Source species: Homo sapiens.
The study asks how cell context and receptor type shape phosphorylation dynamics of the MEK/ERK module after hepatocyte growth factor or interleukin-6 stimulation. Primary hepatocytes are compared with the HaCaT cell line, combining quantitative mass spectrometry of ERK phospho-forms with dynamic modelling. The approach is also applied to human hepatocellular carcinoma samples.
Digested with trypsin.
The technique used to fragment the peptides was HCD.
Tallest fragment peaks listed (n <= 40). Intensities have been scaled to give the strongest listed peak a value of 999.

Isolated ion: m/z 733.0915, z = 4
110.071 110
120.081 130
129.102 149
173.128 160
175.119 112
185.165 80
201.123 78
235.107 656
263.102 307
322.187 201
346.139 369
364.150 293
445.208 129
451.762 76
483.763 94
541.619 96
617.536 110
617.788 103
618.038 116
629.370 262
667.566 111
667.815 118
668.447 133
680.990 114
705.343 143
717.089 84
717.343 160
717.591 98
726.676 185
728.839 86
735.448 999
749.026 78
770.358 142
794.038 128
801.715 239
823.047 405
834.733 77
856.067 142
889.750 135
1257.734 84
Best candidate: DFTVSAMHGDMDQKERDVIM[Oxidation]REFR (0.70); alternatively DFTVSAMHGDM[Oxidation]DQKERDVIMREFR (0.10); alternatively DFTVSAM[Oxidation]HGDMDQKERDVIMREFR (0.10)
Precursor neutral mass: 2928.337 Da
Fragment assignments for the leading candidate:
175.119 → y1+
322.187 → y2+
483.763 → y7++
541.619 → y12+++
680.990 → y16+++
726.676 → y17+++
770.358 → y18+++
794.038 → y19+++
823.047 → y20+++
856.067 → y21+++
889.750 → y22+++
667.566 → y22++++
263.102 → b2+
364.150 → b3+
451.762 → y7-CH4SO++
346.139 → b3-H2O+
445.208 → b4-H2O+
235.107 → a2+
717.089 → precursor-CH4SO++++
728.839 → precursor-NH3++++
173.128 → int(TV-CO)
201.123 → int(TV)
110.071 → imm H
120.081 → imm F
667.815 → y22++++ isotope
717.343 → precursor-CH4SO++++ isotope
717.591 → precursor-CH4SO++++ 2nd isotope